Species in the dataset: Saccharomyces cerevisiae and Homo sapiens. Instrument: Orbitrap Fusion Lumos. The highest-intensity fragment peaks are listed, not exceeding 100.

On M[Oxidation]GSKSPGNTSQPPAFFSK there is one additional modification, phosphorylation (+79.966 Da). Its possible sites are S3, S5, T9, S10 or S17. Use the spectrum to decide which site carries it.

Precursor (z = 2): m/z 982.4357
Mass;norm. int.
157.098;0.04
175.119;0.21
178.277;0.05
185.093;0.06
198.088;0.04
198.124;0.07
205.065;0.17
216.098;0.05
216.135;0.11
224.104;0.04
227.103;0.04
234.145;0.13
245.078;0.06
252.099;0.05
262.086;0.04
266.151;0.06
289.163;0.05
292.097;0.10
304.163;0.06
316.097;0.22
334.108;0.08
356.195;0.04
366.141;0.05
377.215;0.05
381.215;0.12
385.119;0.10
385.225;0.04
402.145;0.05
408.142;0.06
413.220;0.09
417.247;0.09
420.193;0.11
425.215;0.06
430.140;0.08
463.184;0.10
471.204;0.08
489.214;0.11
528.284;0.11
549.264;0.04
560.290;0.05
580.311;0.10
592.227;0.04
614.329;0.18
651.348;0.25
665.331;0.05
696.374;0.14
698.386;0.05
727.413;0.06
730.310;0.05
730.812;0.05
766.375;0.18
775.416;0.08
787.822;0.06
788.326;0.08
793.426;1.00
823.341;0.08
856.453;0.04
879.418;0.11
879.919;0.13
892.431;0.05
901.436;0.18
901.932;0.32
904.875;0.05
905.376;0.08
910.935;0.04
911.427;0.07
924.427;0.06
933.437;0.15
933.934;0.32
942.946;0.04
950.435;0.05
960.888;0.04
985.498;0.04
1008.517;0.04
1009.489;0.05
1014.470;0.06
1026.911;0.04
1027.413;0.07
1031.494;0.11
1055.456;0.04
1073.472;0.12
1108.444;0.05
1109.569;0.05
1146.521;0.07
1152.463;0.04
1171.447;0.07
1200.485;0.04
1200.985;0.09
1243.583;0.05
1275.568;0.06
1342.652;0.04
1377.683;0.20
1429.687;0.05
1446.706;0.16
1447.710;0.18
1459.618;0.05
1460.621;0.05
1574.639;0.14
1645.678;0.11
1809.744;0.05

The modification is on S5: M[Oxidation]GSKS[Phospho]PGNTSQPPAFFSK. b3 at 292.097 and b4 at 420.193 can be matched with the modification on S5, but not with it on S3. Compatible with y10 at 1109.569 and y13 at 1377.683: S5. Not compatible: T9. Placement on S5 fits y9 at 1008.517, y10 at 1109.569 and y13 at 1377.683; placement on S10 does not.

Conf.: 99%
What each peak is: b2 (205.07); y2-H2O (216.14); y2 (234.15); int PPA (266.15); b3 (292.10); b4-CH4SO (356.20); y3 (381.22); int PPAF (413.22); b4 (420.19); b5-H3PO4 (489.21); y4 (528.28); int PPAFF (560.29); y6 (696.37); y7-H2O (775.42); y7 (793.43); p-CH4SO++ (950.44); y9 (1008.52); b11-H3PO4 (1073.47); y10 (1109.57); b11 (1171.45); y13 (1377.68); y14-H3PO4 (1446.71); y14-H3PO4 isotope (1447.71)